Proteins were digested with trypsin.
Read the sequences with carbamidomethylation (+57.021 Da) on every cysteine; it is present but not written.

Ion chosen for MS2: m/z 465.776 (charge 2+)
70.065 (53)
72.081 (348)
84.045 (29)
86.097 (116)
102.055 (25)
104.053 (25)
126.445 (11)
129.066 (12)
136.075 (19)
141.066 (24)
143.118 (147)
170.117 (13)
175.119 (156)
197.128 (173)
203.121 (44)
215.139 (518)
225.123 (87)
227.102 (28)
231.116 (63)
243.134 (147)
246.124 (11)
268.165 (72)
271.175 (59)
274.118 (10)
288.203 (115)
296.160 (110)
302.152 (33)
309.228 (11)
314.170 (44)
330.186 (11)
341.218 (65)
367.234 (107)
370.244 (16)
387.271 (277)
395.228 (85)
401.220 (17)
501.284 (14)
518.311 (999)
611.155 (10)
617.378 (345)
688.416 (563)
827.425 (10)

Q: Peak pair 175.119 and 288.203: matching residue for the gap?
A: The residue matching the gap of 113.084 is leucine or isoleucine (L/I), residue mass 113.084.

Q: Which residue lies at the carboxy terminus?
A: R = arginine.

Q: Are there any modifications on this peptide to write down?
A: Nope.

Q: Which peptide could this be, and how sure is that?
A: ELAVMVIR [almost certain]

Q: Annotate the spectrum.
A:
72.081 imm(V)
84.045 imm(E-H2O)
86.097 imm(L/I)
102.055 a1
104.053 imm(M)
175.119 y1
203.121 internal-VM-CO
215.139 a2
225.123 b2-H2O
231.116 internal-VM
243.134 b2
271.175 y2-NH3
288.203 y2
296.160 b3-H2O
302.152 internal-AVM
314.170 b3
330.186 internal-VMV
370.244 y3-NH3
387.271 y3
395.228 b4-H2O
401.220 internal-AVMV
501.284 y4-NH3
518.311 y4
617.378 y5
688.416 y6

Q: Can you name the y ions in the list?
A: y1, y2, y3, y4, y5 and y6.

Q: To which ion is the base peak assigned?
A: mz=518.311; ion=y4; description=the last 4 residues (MVIR), charge 1+

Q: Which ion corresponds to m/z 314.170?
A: m/z 314.170: b3, the first 3 residues (ELA), charge 1+.

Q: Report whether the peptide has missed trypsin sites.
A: There are none.